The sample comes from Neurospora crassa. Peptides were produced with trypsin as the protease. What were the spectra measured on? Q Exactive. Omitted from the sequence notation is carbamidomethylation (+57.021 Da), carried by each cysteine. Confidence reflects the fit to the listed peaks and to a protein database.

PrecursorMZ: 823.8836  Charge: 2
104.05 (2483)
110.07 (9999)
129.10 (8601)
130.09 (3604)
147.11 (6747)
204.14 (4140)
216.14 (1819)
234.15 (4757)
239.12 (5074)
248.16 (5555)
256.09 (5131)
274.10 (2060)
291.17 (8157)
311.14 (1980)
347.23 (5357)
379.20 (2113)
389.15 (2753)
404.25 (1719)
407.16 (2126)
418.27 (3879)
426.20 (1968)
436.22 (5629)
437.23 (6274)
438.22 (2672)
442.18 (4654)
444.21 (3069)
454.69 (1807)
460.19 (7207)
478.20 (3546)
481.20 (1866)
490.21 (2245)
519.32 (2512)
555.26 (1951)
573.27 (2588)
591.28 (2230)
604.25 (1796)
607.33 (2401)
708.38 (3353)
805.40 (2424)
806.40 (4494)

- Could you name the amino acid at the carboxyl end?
  Lysine (K)

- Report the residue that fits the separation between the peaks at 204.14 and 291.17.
  The gap is 87.03, which matches serine (S), residue mass 87.03.

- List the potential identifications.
  HTGVCHTDAYTLSGK
Conf.: 0.99
Close rivals: n/a

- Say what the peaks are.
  {"147.11": "y1 +K", "204.14": "y2 +G", "291.17": "y3 +S", "404.25": "y4 +L", "239.12": "b2 +HT", "454.69": "b8++", "490.21": "b9++ +A", "129.10": "y1-H2O", "130.09": "y1-NH3", "481.20": "b9-H2O++", "110.07": "H immonium"}

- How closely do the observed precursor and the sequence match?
  The calculated m/z equals 823.8832; accordingly, the error equals +0.5 ppm.

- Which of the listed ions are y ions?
  y1, y2, y3 and y4.

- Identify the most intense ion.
  The ion H immonium gives the peak at m/z 110.07; it corresponds to the immonium ion of histidine.